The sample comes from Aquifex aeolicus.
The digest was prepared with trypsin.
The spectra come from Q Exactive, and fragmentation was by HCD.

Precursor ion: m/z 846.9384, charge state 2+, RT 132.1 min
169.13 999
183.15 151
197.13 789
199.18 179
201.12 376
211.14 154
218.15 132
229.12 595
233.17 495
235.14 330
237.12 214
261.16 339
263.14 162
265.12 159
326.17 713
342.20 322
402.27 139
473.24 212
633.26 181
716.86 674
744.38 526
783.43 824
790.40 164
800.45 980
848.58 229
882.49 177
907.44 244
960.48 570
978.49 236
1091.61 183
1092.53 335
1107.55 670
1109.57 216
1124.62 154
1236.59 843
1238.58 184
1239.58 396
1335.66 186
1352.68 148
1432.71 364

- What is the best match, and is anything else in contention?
  IFPVEFC[Carbamidomethyl]PTAEALAK (almost certain, 99%)

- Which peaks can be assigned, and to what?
  169.13: PV-CO internal | 197.13: PV internal | 201.12: y2-NH3 | 218.15: y2 | 233.17: a2 | 261.16: b2 | 326.17: PVE internal | 402.27: y4 | 473.24: FPVE internal | 716.86: y13++ | 783.43: y8-NH3 | 790.40: y14++ | 800.45: y8 | 960.48: y9 | 1107.55: y10 | 1236.59: y11 | 1335.66: y12 | 1432.71: y13
Likely also present: EVLLFNAYPEEELK, charge 2, m/z 847.44; its peaks: 229.12: b2 | 342.20: b3 | 744.38: y6 | 907.44: y7 | 1092.53: y9 | 1239.58: y10